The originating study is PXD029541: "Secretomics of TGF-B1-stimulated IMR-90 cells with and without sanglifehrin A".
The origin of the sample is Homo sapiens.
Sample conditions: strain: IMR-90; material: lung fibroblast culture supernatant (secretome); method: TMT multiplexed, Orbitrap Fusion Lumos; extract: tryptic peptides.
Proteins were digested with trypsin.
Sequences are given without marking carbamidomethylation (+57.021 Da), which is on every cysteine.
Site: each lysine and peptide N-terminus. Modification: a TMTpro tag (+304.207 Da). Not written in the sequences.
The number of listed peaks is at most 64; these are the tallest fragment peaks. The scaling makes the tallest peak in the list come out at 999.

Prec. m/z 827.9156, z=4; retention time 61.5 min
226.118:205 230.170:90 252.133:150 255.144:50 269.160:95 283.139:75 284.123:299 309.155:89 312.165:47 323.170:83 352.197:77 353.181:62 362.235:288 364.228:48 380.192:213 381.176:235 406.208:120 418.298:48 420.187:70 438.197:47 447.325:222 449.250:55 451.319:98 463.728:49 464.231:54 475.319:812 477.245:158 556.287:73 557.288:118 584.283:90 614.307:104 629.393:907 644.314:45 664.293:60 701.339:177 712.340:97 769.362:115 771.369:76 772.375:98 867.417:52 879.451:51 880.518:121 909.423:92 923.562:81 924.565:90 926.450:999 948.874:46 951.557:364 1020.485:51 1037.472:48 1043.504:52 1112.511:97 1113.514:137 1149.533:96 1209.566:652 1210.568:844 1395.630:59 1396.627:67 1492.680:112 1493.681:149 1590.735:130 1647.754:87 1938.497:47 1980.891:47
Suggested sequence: GLPGPPGAPGPQGFQGPPGEPGEPGASGPMGPR
Confidence: strong, 90%
Formula: C140[13C]7H223N39[15N]2O44S
Monoisotopic mass: 3307.6369 Da
Precursor mass error: -1.1 ppm
Explained intensity: 82%
Bond coverage: 14 of 32
Organism: Homo sapiens
Ion assignments: 226.118 (internal-PQ), 252.133 (internal-PGP), 255.144 (y2-NH3), 283.139 (internal-GPQ), 284.123 (internal-PGE), 309.155 (internal-GPPG), 312.165 (y3-NH3), 323.170 (internal-PPGA), 362.235 (b1), 380.192 (internal-PGPQ), 381.176 (internal-PPGE), 406.208 (internal-PGPPG), 438.197 (internal-PGEPG), 447.325 (a2), 463.728 (y10 2+), 464.231 (y10 2+ iso1), 475.319 (b2), 477.245 (internal-PGPPGA), 557.288 (y5), 584.283 (internal-PGPQGF), 614.307 (y6), 629.393 (b4), 701.339 (y7), 772.375 (y8), 880.518 (b7), 909.423 (y10-NH3), 923.562 (a8), 924.565 (a8 iso1), 926.450 (y10), 951.557 (b8), 1037.472 (y11-H2O), 1112.511 (y12), 1209.566 (y13), 1210.568 (y13 iso1), 1395.630 (y15), 1396.627 (y15 iso1), 1492.680 (y16), 1493.681 (y16 iso1)